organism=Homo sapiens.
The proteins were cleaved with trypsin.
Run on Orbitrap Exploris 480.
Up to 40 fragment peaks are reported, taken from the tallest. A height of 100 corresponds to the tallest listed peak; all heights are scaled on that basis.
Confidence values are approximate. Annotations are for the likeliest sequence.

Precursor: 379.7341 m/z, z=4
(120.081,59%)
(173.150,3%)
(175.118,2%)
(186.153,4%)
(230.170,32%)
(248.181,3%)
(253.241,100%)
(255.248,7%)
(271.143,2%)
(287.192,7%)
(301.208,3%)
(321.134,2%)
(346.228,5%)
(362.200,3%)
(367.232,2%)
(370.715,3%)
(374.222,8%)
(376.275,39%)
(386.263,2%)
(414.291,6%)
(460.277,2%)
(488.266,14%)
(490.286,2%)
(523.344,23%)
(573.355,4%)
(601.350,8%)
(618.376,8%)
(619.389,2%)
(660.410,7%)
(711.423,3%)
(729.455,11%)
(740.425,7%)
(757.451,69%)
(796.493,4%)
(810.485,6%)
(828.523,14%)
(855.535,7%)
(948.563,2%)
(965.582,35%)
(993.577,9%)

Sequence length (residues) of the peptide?
A total of 9 residues.

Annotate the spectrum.
376.28 is y1 +K(+229.16); 523.34 is y2 +F; 287.19 is b1 +(+229.16)-G; 374.22 is b2 +S; 488.27 is b3 +N; 601.35 is b4 +L; 757.45 is b5 +R; 993.58 is b7 +VH; 740.43 is b5-NH3; 370.72 is b5-NH3²⁺; 346.23 is a2; 573.36 is a4; 729.46 is a5; 965.58 is a7; 120.08 is imm F; 230.17 is whole tag

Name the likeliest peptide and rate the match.
(+229.16)-GSNLRVHFK(+229.16)
Estimated probability: 99%